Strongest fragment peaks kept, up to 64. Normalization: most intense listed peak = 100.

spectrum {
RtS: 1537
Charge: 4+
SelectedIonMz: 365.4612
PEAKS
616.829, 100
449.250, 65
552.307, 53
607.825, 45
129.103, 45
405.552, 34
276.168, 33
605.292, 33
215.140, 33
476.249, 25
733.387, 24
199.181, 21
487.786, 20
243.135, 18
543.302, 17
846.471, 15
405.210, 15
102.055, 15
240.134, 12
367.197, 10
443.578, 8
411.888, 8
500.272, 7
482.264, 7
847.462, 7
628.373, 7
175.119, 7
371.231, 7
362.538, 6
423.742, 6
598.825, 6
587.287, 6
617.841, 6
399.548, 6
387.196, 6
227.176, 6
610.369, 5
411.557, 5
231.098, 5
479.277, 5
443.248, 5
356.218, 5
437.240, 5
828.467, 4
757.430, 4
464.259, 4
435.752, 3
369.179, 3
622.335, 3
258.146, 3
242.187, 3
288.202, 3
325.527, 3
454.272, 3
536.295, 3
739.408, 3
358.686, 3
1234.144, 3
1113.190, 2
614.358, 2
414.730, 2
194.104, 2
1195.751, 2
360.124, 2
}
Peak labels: 102.055 -> immonium E | 175.119 -> y1+ | 194.104 -> y3-H2O++ | 199.181 -> a2+ | 215.140 -> internal LE-CO | 227.176 -> b2+ | 231.098 -> internal ET | 240.134 -> internal EK-H2O | 242.187 -> internal KL | 243.135 -> internal LE | 258.146 -> internal EK | 276.168 -> y2+ | 325.527 -> y8+++ | 356.218 -> b3+ | 358.686 -> y6-NH3++ | 367.197 -> y6++ | 371.231 -> internal EKL | 387.196 -> y3-H2O+ | 405.210 -> y3+ | 411.557 -> y10+++ | 411.888 -> y10+++ isotope | 414.730 -> y7-H2O++ | 423.742 -> y7++ | 449.250 -> y11+++ | 476.249 -> y4+ | 479.277 -> y8-NH3++ | 487.786 -> y8++ | 500.272 -> internal LEEK | 543.302 -> y9-H2O++ | 552.307 -> y9++ | 605.292 -> y5+ | 607.825 -> y10-H2O++ | 616.829 -> y10++ | 733.387 -> y6+ | 828.467 -> y7-H2O+ | 846.471 -> y7+
What it could be:
* LLEEKLKEAETR, 0.99
PTMs: none | Chemical formula: C63H111N17O22 | Precursor mass error: +4.6 ppm | Explained intensity: 77% | Species: Homo sapiens | Observed mass: 1457.816 Da | Order taken from the database: none

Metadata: The sample derives from Homo sapiens. Proteolytic enzyme: trypsin. Which fragmentation method? HCD.